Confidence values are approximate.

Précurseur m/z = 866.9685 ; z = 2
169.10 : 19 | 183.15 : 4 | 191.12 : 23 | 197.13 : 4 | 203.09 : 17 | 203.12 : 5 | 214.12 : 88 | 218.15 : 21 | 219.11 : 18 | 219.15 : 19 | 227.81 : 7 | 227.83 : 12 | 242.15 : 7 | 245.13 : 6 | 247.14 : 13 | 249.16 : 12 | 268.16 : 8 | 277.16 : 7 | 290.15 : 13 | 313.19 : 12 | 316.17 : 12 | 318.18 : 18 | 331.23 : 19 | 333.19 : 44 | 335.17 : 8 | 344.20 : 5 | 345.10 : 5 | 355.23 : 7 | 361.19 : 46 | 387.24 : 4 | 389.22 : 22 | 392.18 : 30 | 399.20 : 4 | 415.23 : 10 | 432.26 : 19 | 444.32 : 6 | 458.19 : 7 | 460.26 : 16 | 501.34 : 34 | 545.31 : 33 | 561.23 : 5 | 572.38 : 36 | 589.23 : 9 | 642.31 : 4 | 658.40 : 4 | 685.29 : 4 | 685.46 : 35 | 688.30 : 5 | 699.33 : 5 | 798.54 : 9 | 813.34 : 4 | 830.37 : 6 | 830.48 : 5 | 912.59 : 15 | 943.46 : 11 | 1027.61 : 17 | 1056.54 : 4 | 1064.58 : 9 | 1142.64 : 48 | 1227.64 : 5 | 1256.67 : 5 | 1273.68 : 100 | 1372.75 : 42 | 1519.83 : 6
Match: AAAFVMDDNILAGLIAK - 99%
Modifications: none
Elemental formula: C78H129N19O23S
Mass error: -0.3 ppm
Explained intensity: 71%
Bonds covered: 13 of 16
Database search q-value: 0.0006
Precursor neutral mass: 1731.922 Da
Residues the ladder does not order: A16-K17
Peaks accounted for: {"AF-CO internal": 191.12, "b3": 214.12, "y2": 218.15, "AF internal": 219.11, "FV-CO internal": 219.15, "LAG internal": 242.15, "FV internal": 247.14, "AAF internal": 290.15, "AFV internal": 318.18, "y3": 331.23, "a4": 333.19, "DDN internal": 345.10, "ILAG internal": 355.23, "b4": 361.19, "AAFV internal": 389.22, "a5": 432.26, "y4": 444.32, "DDNI internal": 458.19, "b5": 460.26, "y5": 501.34, "y6": 572.38, "y7": 685.46, "y8": 798.54, "y9": 912.59, "y10": 1027.61, "y11": 1142.64, "y12": 1273.68, "y13": 1372.75, "y14": 1519.83}

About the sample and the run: Digested with trypsin. The mass spectrometer used for acquisition was Orbitrap Exploris 240.